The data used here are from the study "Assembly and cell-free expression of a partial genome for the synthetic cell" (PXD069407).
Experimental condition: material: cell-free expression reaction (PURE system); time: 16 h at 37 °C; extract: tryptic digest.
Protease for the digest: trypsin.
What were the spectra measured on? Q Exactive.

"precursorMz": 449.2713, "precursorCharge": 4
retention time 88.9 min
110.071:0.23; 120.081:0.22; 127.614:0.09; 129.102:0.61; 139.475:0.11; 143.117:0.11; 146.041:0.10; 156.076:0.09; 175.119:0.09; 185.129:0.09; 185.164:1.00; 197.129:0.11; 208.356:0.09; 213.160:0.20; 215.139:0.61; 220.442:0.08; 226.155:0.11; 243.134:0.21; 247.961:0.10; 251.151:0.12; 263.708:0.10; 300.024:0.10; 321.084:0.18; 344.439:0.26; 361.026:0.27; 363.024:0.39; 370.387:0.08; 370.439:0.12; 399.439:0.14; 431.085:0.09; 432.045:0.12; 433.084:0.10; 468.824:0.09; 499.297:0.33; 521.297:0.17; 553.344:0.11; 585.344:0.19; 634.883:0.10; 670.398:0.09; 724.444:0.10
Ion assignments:
175.12: y1
499.30: y5
724.44: y7
521.30: y10(2+)
585.34: y11(2+)
634.88: y12(2+)
670.40: y13(2+)
213.16: b2
553.34: y11-64(2+)
185.16: a2
Suggested sequence: VIEIAVKGM(+15.99)LPKGPLGR
Assignment confidence: 0.99
Alternative assignments: none in contention
Modified residues: oxidation on M9; Chemical formula: C81H144N22O21S; Mass error: -2.0 ppm; Explained intensity: 32%; Bonds covered: 8 of 16; Neutral mass: 1793.056 Da; Order not fixed by the main ion series: V1-I2, E3-I4, G8-L10, P11-K12, G13-G16